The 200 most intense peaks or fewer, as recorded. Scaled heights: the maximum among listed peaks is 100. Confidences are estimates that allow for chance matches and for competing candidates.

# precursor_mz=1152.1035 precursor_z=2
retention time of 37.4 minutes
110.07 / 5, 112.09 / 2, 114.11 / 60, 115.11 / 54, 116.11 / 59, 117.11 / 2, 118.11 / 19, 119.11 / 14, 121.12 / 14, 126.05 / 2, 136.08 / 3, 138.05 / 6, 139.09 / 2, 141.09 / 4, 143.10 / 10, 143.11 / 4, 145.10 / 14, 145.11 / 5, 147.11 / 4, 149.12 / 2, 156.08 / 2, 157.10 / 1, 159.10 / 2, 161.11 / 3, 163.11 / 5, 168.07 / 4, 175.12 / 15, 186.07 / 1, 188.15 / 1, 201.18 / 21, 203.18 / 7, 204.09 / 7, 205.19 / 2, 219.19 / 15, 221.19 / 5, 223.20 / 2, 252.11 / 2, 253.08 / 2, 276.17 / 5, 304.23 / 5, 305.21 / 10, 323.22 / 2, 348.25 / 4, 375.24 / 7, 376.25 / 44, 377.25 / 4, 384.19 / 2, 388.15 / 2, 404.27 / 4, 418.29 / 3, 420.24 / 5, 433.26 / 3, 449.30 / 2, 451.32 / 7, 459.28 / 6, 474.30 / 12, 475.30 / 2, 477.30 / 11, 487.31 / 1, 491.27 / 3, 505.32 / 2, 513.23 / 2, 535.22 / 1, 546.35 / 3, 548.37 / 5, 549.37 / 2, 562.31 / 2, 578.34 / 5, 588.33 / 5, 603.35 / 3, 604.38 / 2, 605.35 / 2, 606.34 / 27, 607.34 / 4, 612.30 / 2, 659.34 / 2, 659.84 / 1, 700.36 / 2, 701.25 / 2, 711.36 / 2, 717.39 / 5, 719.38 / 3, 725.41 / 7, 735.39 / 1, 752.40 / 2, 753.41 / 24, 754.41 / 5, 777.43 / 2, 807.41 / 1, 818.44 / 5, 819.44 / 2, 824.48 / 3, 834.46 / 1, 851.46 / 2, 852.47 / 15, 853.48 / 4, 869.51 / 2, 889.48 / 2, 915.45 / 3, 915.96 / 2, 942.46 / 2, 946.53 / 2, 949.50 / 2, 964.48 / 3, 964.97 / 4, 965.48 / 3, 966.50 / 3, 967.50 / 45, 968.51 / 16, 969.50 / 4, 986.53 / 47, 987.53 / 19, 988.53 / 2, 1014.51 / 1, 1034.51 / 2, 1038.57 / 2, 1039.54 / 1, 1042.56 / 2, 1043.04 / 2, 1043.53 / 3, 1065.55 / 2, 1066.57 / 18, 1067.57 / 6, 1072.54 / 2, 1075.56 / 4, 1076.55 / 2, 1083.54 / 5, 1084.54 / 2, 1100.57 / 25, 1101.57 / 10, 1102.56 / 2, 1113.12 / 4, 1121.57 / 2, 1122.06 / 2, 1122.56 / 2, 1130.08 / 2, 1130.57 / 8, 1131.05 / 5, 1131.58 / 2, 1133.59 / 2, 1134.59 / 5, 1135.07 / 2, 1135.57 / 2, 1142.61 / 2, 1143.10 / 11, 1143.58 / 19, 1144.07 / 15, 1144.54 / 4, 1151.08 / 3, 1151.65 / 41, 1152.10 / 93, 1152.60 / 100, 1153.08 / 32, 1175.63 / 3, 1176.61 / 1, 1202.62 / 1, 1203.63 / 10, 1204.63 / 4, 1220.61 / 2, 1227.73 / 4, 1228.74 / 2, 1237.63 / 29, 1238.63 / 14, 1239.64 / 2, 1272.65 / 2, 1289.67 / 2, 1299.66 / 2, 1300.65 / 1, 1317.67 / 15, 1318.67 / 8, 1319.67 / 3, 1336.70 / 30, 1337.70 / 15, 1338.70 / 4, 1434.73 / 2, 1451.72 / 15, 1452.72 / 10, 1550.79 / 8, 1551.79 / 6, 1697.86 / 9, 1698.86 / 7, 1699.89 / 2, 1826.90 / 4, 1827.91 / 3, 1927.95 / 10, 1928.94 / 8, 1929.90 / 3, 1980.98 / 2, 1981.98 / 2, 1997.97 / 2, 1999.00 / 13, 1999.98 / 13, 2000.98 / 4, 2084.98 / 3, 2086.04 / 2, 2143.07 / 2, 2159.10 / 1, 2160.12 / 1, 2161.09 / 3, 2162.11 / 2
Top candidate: (itraq8)-ATEFVDVHNPATNEVVTR
Confidence: confident
Modified residues: an iTRAQ 8-plex tag on the N-terminus; Elemental formula: C93[13C]7H159N28[15N]O33; Theoretical neutral mass: 2302.1860 Da; Mass error: +2.8 ppm; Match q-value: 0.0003; Protein: Probable methylmalonate-semialdehyde/malonate-semialdehyde dehydrogenase [acylating], mitochondrial (C7M84_007473, A0A423TC54); Measured neutral mass: 2302.192 Da; Order not fixed by the main ion series: none
Fragment ions: 110.07 Imm-H | 112.09 Imm-R-NH3 | 114.11 tag reporter | 115.11 tag reporter | 116.11 tag reporter | 117.11 tag reporter | 118.11 tag reporter | 119.11 tag reporter | 121.12 tag reporter | 175.12 y1 | 252.11 internal-HN | 276.17 y2 | 348.25 a1 | 375.24 y3 | 376.25 b1 | 377.25 b1 isotope | 384.19 internal-NPAT | 449.30 a2 | 459.28 b2-H2O | 474.30 y4 | 475.30 y4 isotope | 477.30 b2 | 513.23 internal-PATNE | 578.34 a3 | 588.33 b3-H2O | 603.35 y5 | 606.34 b3 | 607.34 b3 isotope | 612.30 internal-PATNEV | 659.34 b9 2+ | 659.84 b9 2+ isotope | 700.36 y6-NH3 | 717.39 y6 | 725.41 a4 | 735.39 b4-H2O | 753.41 b4 | 754.41 b4 isotope | 818.44 y7 | 819.44 y7 isotope | 824.48 a5 | 834.46 b5-H2O | 852.47 b5 | 853.48 b5 isotope | 889.48 y8 | 915.45 b14 2+ | 915.96 b14 2+ isotope | 949.50 b6-H2O | 964.48 y17 2+ | 967.50 b6 | 968.51 b6 isotope | 969.50 b6 2nd isotope | 986.53 y9 | 987.53 y9 isotope | 988.53 y9 2nd isotope | 1014.51 b16 2+ | 1038.57 a7 | 1066.57 b7 | 1067.57 b7 isotope | 1083.54 y10-NH3 | 1084.54 y10-NH3 isotope | 1100.57 y10 | 1101.57 y10 isotope | 1143.10 prec-H2O 2+ | 1143.58 prec-NH3 2+ | 1152.10 prec 2+ | 1152.60 prec 2+ isotope | 1175.63 a8 | 1203.63 b8 | 1204.63 b8 isotope | 1220.61 y11-NH3 | 1237.63 y11 | 1238.63 y11 isotope | 1239.64 y11 2nd isotope | 1289.67 a9 | 1299.66 b9-H2O | 1317.67 b9 | 1318.67 b9 isotope | 1319.67 b9 2nd isotope | 1336.70 y12 | 1337.70 y12 isotope | 1338.70 y12 2nd isotope | 1451.72 y13 | 1452.72 y13 isotope | 1550.79 y14 | 1551.79 y14 isotope | 1697.86 y15 | 1698.86 y15 isotope | 1826.90 y16 | 1827.91 y16 isotope | 1927.95 y17

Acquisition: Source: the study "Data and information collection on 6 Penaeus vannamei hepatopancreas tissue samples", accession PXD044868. The sample under study is from Penaeus vannamei. The sample: material: hepatopancreas; treatment: white spot syndrome virus infection; time: 12 h post infection. Cleaved with trypsin. MS instrument: Q Exactive HF.